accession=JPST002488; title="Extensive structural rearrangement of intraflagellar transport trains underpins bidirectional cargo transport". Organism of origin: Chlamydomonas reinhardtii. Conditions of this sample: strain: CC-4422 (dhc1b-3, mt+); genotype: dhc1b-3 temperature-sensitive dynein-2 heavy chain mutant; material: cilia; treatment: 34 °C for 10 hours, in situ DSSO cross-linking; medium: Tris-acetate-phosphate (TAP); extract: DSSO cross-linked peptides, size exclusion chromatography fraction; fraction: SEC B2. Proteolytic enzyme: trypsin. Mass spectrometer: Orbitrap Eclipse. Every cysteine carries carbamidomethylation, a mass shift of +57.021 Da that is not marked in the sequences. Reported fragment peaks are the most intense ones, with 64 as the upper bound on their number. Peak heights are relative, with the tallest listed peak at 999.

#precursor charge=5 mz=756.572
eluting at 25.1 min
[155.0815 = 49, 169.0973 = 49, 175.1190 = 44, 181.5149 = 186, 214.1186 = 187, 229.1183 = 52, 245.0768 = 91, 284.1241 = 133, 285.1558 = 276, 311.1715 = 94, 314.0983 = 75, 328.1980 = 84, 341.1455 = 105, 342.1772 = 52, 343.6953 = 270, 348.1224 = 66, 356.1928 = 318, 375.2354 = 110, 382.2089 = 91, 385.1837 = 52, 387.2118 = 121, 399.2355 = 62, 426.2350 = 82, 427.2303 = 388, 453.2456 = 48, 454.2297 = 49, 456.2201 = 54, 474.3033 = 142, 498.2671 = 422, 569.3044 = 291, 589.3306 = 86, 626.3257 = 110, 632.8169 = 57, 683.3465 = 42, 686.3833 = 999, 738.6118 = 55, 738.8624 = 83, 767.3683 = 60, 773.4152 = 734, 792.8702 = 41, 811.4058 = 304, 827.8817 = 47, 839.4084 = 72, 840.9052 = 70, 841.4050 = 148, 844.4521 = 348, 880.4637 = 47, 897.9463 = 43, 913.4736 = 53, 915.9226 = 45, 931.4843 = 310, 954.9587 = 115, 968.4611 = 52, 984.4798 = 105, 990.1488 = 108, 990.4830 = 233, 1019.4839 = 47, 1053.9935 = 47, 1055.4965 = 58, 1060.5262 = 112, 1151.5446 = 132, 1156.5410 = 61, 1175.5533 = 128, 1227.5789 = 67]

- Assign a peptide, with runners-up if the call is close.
  AAAAAAAAGGQPGEGIATSPRPNGVTMDLDESASPDVSLR
Conf.: confident, 99%

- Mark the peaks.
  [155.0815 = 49 internal-PG, 169.0973 = 49 none, 175.1190 = 44 y1, 181.5149 = 186 none, 214.1186 = 187 b3, 229.1183 = 52 internal-DL, 245.0768 = 91 internal-DE, 284.1241 = 133 internal-PGE, 285.1558 = 276 b4, 311.1715 = 94 none, 314.0983 = 75 none, 328.1980 = 84 a5, 341.1455 = 105 internal-PGEG, 342.1772 = 52 none, 343.6953 = 270 y6++, 348.1224 = 66 internal-TMD, 356.1928 = 318 b5, 375.2354 = 110 y3, 382.2089 = 91 none, 385.1837 = 52 none, 387.2118 = 121 y7++, 399.2355 = 62 a6, 426.2350 = 82 none, 427.2303 = 388 b6, 453.2456 = 48 none, 454.2297 = 49 internal-PGEGI, 456.2201 = 54 none, 474.3033 = 142 y4, 498.2671 = 422 b7, 569.3044 = 291 b8, 589.3306 = 86 y5, 626.3257 = 110 b9, 632.8169 = 57 none, 683.3465 = 42 b10, 686.3833 = 999 y6, 738.6118 = 55 none, 738.8624 = 83 none, 767.3683 = 60 none, 773.4152 = 734 y7, 792.8702 = 41 none, 811.4058 = 304 b11, 827.8817 = 47 none, 839.4084 = 72 none, 840.9052 = 70 none, 841.4050 = 148 none, 844.4521 = 348 y8, 880.4637 = 47 none, 897.9463 = 43 none, 913.4736 = 53 y9-H2O, 915.9226 = 45 none, 931.4843 = 310 y9, 954.9587 = 115 none, 968.4611 = 52 none, 984.4798 = 105 none, 990.1488 = 108 y29+++, 990.4830 = 233 y29+++ M+1, 1019.4839 = 47 none, 1053.9935 = 47 none, 1055.4965 = 58 none, 1060.5262 = 112 y10, 1151.5446 = 132 b15, 1156.5410 = 61 none, 1175.5533 = 128 y11, 1227.5789 = 67 none]